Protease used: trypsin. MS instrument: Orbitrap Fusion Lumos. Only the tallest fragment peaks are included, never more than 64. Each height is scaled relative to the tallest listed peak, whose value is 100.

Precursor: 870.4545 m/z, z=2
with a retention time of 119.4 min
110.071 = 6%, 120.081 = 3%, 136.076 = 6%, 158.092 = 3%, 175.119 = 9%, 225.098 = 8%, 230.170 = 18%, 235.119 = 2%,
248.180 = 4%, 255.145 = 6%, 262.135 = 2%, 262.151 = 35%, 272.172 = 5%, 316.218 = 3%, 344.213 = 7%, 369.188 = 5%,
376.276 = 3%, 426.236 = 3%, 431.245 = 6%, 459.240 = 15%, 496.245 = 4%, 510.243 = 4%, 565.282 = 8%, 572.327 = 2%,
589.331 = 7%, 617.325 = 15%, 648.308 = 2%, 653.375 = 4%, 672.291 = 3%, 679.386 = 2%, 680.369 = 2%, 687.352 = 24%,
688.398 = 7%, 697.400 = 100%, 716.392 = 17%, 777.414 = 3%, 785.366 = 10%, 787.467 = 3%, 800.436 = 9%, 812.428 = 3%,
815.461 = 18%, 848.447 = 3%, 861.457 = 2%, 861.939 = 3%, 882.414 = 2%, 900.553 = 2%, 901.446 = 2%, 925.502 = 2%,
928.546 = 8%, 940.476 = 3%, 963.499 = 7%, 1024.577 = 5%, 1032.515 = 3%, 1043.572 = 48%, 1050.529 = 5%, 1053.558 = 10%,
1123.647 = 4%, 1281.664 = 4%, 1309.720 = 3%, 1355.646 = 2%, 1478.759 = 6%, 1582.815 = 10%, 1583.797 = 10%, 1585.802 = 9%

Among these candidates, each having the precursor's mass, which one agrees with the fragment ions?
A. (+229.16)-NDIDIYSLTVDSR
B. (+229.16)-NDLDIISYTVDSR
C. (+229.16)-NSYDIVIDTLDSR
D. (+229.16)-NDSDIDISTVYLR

A
Ion matches (b and y): 14 for A, 11 for B, 5 for C and 4 for D.

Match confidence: 99%
Interpreted peaks: imm Y = 136.08, y1-NH3 = 158.09, y1 = 175.12, intact tag = 230.17, y2 = 262.15, a1 = 316.22, b1 = 344.21, a2 = 431.25, b2 = 459.24, b3 = 572.33, b4 = 687.35, y7 = 777.41, b5 = 800.44, precursor-H2O²⁺ = 861.46, precursor-NH3²⁺ = 861.94, y8 = 940.48, b6 = 963.50, b7-H2O = 1032.52, b7 = 1050.53, y9 = 1053.56, y11 = 1281.66, b11 = 1478.76